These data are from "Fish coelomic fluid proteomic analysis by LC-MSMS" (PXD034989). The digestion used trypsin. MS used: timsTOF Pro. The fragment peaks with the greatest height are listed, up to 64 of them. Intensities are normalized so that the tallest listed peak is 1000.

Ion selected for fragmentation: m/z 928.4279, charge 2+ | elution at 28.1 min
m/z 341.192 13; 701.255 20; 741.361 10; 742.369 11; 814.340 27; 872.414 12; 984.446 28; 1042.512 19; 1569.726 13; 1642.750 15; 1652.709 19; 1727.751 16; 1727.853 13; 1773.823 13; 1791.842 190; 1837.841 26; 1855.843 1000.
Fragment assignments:
  1855.843 precursor
  984.446 b9
  814.340 b7
  701.255 b6
  1042.512 y10
  1652.709 b15
  341.192 y3
  872.414 y8
  741.361 y7
Suggested sequence: SAEM(+15.99)EHLGIMGPM(+15.99)VHGK, likely, 80%; else SAEM(+15.99)EHLGIM(+15.99)GPMVHGK, unlikely, 10%
Positional isomers that this scan does not fully resolve.
Protein match: ferroxidase (cp, A0A6P6J1W4)
Position in protein: 812-828
Measured neutral mass: 1854.841 Da